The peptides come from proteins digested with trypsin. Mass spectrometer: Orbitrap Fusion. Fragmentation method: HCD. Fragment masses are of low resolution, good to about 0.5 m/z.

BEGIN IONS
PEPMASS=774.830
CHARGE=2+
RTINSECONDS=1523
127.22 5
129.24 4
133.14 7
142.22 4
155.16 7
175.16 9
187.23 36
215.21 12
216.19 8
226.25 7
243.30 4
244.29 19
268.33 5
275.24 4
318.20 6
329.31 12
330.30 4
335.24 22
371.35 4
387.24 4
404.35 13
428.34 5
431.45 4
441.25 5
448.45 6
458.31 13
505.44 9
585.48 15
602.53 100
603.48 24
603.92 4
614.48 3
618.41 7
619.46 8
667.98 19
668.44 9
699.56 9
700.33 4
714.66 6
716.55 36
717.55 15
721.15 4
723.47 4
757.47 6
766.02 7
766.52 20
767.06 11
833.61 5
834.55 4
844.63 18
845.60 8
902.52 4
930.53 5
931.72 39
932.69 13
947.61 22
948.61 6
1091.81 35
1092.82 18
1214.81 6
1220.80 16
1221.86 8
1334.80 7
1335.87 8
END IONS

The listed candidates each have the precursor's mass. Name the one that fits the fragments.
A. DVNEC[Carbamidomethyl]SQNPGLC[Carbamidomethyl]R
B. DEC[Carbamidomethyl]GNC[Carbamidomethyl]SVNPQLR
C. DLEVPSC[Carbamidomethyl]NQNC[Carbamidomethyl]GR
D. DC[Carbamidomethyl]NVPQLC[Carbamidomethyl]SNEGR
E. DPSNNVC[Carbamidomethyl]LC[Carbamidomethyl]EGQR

DVNEC[Carbamidomethyl]SQNPGLC[Carbamidomethyl]R, labeled A.

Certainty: 0.99
Fragment assignments:
- y_1, 175.16
- a_2, 187.23
- b_2, 215.21
- y_2-NH3, 318.20
- b_3, 329.31
- y_2, 335.24
- y_3-NH3, 431.45
- b_4-NH3, 441.25
- y_3, 448.45
- b_4, 458.31
- y_4, 505.44
- y_5-NH3, 585.48
- y_5, 602.53
- y_5+i, 603.48
- b_5, 618.41
- y_11^2, 667.98
- y_6-NH3, 699.56
- y_6, 716.55
- y_6+i, 717.55
- p-H2O^2, 766.02
- b_7, 833.61
- y_7, 844.63
- y_7+i, 845.60
- b_8-NH3, 930.53
- y_8, 931.72
- y_8+i, 932.69
- b_8, 947.61
- b_8+i, 948.61
- y_9, 1091.81
- y_9+i, 1092.82
- b_11, 1214.81
- y_10, 1220.80
- y_10+i, 1221.86
- y_11, 1334.80